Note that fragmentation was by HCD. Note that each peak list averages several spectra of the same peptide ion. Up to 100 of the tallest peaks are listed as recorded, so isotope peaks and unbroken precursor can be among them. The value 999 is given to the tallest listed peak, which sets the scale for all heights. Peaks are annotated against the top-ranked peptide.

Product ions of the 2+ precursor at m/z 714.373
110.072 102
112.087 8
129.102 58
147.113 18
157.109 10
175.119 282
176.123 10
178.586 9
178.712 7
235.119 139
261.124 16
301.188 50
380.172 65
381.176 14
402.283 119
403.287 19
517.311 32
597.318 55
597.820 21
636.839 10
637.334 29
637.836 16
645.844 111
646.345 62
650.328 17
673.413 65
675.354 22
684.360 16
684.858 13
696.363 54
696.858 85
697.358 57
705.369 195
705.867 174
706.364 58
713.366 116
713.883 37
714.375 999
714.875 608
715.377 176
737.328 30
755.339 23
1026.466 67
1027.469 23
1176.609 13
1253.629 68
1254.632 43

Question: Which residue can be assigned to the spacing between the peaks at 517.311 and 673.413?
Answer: The difference is 156.102, which corresponds to arginine (R), residue mass 156.101.

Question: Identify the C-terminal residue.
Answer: It is arginine (R).

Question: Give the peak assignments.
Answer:
- 110.072: Imm-H
- 112.087: Imm-R-17
- 157.109: y1-18
- 175.119: y1
- 176.123: y1+i
- 235.119: b2
- 261.124: int(PY)
- 380.172: b3-18
- 381.176: b3-18+i
- 402.283: y3
- 403.287: y3+i
- 517.311: y4
- 597.318: y9^2
- 597.820: y9^2+i
- 636.839: y10-18^2
- 637.334: y10-17^2
- 637.836: y10-17^2+i
- 645.844: y10^2
- 646.345: y10^2+i
- 673.413: y5
- 705.369: prec-18^2
- 705.867: prec-18^2+i
- 706.364: prec-18^2+2i
- 714.375: prec^2
- 714.875: prec^2+i
- 715.377: prec^2+2i
- 737.328: b6-18
- 755.339: b6
- 1026.466: b8
- 1027.469: b8+i
- 1176.609: y9-17
- 1253.629: b10
- 1254.632: b10+i

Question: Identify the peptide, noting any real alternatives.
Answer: HPYLEDRDVKR (0.99)